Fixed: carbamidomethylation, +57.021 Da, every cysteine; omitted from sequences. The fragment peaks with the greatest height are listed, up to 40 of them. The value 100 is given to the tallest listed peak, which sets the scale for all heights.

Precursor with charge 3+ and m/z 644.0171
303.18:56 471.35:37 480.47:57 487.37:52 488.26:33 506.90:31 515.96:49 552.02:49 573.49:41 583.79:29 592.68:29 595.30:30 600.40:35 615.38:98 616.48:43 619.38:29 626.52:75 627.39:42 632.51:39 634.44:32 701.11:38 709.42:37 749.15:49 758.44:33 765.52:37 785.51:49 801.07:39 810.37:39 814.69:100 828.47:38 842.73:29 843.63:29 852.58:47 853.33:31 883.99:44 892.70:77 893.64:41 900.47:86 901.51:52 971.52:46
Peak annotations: 303.18 [y3] | 480.47 [b8(2+)] | 487.37 [y5] | 515.96 [b9(2+)] | 552.02 [y11(2+)] | 573.49 [b10(2+)] | 615.38 [y6] | 616.48 [y6 isotope] | 785.51 [y8] | 810.37 [b7-H2O] | 814.69 [b15(2+)] | 828.47 [b7] | 842.73 [b16(2+)] | 892.70 [b17(2+)] | 900.47 [y9] | 901.51 [y9 isotope] | 971.52 [y10]
Best hit: ESDRIQVMADGLQALGVK
Reliability: 0.99
Modified residues: none | Theoretical neutral mass: 1928.9990 Da | Precursor mass error: +15.8 ppm | Bonds covered: 9 of 17 | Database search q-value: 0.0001 | Stretches of unproven order: E1-V7, G11-L12, A14-L15

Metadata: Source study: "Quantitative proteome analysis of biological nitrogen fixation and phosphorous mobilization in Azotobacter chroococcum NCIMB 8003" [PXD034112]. Sample details: organism: Azotobacter chroococcum; strain: NCIMB 8003; material: cells. Digestion was done with trypsin. Instrument: Orbitrap Fusion, CID. Fragment m/z values are accurate only to about 0.5.